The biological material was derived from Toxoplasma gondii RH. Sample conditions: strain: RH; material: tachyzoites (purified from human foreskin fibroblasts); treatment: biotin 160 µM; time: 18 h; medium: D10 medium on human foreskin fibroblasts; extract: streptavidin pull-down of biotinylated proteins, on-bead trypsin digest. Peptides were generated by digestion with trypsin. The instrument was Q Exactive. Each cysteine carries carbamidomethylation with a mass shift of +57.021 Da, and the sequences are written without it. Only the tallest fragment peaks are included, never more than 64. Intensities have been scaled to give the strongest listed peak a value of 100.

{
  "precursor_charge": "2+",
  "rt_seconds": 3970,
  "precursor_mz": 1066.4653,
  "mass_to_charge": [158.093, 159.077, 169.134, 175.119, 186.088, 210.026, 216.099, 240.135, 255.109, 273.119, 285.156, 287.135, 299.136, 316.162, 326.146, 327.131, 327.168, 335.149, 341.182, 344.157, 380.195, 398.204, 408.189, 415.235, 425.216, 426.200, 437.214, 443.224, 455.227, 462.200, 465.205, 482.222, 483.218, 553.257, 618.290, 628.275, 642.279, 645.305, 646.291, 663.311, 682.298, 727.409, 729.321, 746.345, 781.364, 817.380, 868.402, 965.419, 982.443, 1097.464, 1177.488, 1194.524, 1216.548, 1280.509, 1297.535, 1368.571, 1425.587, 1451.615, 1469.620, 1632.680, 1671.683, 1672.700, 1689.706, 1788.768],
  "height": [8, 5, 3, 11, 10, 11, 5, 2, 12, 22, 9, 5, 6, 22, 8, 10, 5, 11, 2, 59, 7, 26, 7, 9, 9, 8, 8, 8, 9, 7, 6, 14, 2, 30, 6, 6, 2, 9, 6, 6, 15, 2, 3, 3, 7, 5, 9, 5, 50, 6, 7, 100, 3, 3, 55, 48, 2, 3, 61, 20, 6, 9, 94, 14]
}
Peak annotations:
y(1): 175.119
y(2): 335.149
y(3): 482.222
y(4): 553.257
y(5): 682.298
y(6): 781.364
y(7): 868.402
y(8): 982.443
y(9): 1097.464
y(10): 1194.524
y(12): 1425.587
y(14): 1689.706
y(15): 1788.768
b(2): 216.099
b(3): 287.135
b(4): 344.157
b(5): 443.224
y(1)-NH3: 158.093
y(8)-NH3: 965.419
y(10)-NH3: 1177.488
y(14)-H2O: 1671.683
y(14)-NH3: 1672.700
b(4)-H2O: 326.146
b(4)-NH3: 327.131
b(5)-H2O: 425.216
b(5)-NH3: 426.200
b(16)-H2O: 1632.680
a(4): 316.162
internal NA: 186.088
Rank 1: TNAGVYTACPDNSVEAFCR
Match confidence: 0.75
Observed mass: 2130.916 Da